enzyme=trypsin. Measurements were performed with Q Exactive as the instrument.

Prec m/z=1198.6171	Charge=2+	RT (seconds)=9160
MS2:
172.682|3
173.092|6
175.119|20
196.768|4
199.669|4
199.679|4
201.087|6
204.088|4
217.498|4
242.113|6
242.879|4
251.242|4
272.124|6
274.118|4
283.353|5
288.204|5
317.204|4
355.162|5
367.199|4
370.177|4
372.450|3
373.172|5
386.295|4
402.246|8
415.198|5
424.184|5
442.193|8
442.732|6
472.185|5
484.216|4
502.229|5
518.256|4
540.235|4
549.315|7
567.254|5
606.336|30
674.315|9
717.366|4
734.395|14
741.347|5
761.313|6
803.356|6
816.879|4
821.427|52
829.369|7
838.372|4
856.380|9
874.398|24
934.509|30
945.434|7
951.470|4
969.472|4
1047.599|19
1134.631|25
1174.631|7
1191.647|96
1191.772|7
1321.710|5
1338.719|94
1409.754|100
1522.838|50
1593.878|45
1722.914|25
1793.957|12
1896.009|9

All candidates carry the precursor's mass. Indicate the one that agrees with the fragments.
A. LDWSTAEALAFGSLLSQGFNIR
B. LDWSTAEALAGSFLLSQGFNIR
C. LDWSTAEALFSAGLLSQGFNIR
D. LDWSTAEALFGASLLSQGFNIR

Answer: A (LDWSTAEALAFGSLLSQGFNIR). Matched b and y ions: 22 for A, 20 for B, 19 for C and 20 for D.

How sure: 99%
Peak labels: 173.092 (int TA); 175.119 (y1); 201.087 (int AE); 272.124 (int AEA); 274.118 (int WS); 288.204 (y2); 373.172 (int TAEA); 402.246 (y3); 415.198 (b3); 484.216 (b4-H2O); 502.229 (b4); 549.315 (y4); 606.336 (y5); 674.315 (b6); 717.366 (y6-NH3); 734.395 (y6); 803.356 (b7); 821.427 (y7); 856.380 (b8-H2O); 874.398 (b8); 934.509 (y8); 969.472 (b9-H2O); 1047.599 (y9); 1134.631 (y10); 1174.631 (y11-NH3); 1191.647 (y11); 1338.719 (y12); 1409.754 (y13); 1522.838 (y14); 1593.878 (y15); 1722.914 (y16); 1793.957 (y17)